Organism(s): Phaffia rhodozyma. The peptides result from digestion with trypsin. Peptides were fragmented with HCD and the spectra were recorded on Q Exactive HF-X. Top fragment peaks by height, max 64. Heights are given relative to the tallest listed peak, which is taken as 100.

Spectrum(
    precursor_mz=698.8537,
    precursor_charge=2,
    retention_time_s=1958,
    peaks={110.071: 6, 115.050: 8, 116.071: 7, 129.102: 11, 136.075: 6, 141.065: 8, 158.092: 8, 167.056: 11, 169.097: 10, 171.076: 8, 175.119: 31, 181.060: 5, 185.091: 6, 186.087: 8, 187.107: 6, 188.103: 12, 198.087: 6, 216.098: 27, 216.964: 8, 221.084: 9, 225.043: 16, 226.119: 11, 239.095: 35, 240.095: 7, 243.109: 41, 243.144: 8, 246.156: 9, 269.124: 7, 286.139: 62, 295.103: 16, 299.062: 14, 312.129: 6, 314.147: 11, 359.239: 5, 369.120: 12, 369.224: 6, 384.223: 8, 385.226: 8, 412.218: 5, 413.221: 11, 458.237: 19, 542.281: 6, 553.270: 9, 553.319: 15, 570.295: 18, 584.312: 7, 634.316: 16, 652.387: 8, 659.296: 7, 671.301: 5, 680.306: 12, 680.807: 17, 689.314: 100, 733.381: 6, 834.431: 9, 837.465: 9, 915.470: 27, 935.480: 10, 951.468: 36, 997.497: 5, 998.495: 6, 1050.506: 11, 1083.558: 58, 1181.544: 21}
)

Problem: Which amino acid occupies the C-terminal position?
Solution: R (arginine).

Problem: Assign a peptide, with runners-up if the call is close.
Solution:
1. GGQAPAPAYGASPPR, probability 99%

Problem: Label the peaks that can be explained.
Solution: y1 = 175.119, y3 = 369.224, y6 = 584.312, y9 = 915.470, y9^2 = 458.237, y11 = 1083.558, y11^2 = 542.281, b2 = 115.050, b3 = 243.109, b4 = 314.147, y1-17 = 158.092, int GAS-18 = 198.087, int GAS = 216.098, Y immonium = 136.075